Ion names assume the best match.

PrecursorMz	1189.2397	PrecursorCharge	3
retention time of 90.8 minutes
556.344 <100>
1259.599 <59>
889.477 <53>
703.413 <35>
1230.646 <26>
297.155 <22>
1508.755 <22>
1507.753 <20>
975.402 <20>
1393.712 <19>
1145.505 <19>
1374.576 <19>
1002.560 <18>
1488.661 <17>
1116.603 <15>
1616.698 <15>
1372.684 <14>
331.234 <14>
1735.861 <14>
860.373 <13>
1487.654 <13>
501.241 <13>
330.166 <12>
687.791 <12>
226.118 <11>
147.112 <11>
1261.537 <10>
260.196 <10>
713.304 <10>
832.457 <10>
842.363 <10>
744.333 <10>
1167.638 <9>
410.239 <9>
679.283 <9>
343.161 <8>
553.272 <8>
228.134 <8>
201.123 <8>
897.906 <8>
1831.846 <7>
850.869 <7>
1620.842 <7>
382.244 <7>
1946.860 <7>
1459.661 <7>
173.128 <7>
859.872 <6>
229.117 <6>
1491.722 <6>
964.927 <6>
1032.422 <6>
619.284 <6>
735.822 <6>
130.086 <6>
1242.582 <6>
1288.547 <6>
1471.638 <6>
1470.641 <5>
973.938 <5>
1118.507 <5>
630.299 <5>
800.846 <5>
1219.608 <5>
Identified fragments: 147.112 [y1 +K] | 260.196 [y2 +I] | 331.234 [y3 +A] | 556.344 [y5 +PQ] | 703.413 [y6 +F] | 832.457 [y7 +E] | 889.477 [y8 +G] | 1002.560 [y9 +L] | 1116.603 [y10 +N] | 1230.646 [y11 +N] | 1393.712 [y12 +Y] | 1507.753 [y13 +N] | 1620.842 [y14 +L] | 1735.861 [y15 +D] | 201.123 [b2 +SL] | 553.272 [b5 +SQH] | 713.304 [b6 +C(+57.02)] | 860.373 [b7 +F] | 975.402 [b8 +D] | 1032.422 [b9 +G] | 1145.505 [b10 +L] | 1374.576 [b12 +DN] | 687.791 [b12++] | 1487.654 [b13 +L] | 744.333 [b13++] | 1616.698 [b14 +E] | 130.086 [y1-NH3] | 842.363 [b7-H2O] | 679.283 [b12-NH3++] | 1470.641 [b13-NH3] | 735.822 [b13-NH3++] | 850.869 [b15-NH3++] | 964.927 [b17-NH3++] | 173.128 [a2] | 1459.661 [a13] | 226.118 [internal PQ] | 228.134 [internal NL] | 229.117 [internal LD] | 297.155 [internal PQA] | 330.166 [internal TLD] | 343.161 [internal LDN] | 410.239 [internal PQAI] | 1471.638 [b13-NH3 iso1] | 1488.661 [b13 iso1] | 1508.755 [y13 iso1]
Assignment: SLSQHC(+57.02)FDGLDNLETLDLNYNNLGEFPQAIK (confident, 99%)
Mods: carbamidomethylation on C6 | Calculated mass: 3564.6831 Da | Precursor mass error: +4.0 ppm | Intensity explained: 78% | Observed mass: 3564.697 Da

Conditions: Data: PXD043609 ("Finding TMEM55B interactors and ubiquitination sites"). The sample originates from Homo sapiens. The peptides come from proteins digested with trypsin. Acquisition details: instrument Orbitrap Fusion Lumos, fragmentation HCD.